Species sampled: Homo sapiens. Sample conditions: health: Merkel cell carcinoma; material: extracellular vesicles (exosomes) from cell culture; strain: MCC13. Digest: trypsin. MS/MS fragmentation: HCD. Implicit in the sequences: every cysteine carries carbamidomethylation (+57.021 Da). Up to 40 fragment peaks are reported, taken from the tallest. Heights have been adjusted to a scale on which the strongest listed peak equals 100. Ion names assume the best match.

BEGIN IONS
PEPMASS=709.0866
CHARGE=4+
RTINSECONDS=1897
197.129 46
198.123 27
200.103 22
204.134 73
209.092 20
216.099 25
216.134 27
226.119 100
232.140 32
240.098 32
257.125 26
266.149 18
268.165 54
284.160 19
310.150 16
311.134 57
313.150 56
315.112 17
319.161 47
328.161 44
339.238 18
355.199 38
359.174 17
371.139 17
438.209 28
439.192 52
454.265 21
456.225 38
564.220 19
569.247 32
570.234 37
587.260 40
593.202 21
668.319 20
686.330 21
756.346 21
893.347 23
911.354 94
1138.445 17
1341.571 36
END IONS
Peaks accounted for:
  197.129 PV internal
  198.123 QP-CO internal
  200.103 b2
  204.134 y2
  216.099 QS internal
  216.134 SK internal
  226.119 QP internal
  257.125 QQ internal
  266.149 SPV-H2O internal
  268.165 PVA internal
  284.160 SPV internal
  310.150 b3-H2O
  311.134 b3-NH3
  313.150 PQS internal
  315.112 PGC internal
  319.161 y3
  328.161 b3
  355.199 SPVA internal
  359.174 QMV internal
  438.209 b4-H2O
  439.192 b4-NH3
  454.265 PVAVS internal
  456.225 b4
  569.247 b5-H2O
  570.234 b5-NH3
  587.260 b5
  593.202 PGCYD internal
  668.319 b6-H2O
  686.330 b6
  756.346 y14²⁺
  893.347 y8-H2O
  911.354 y8
  1341.571 y12
Likeliest peptide: QAQQMVQPQSPVAVSQSKPGCYDN(deam)GK
Certainty: fairly confident, 90%
Competing matches: none in contention
Modified residues: deamidation on N24
Molecular formula: C118H189N35O42S2
Calculated monoisotopic mass: 2832.3171 Da
Precursor mass error: +0.1 ppm
Share of listed intensity explained: 89%
Bond coverage: 10 of 25
Residues the ladder does not order: Q1-A2, Q7-V12, A13-V14, S15-K18, P19-D23, G25-K26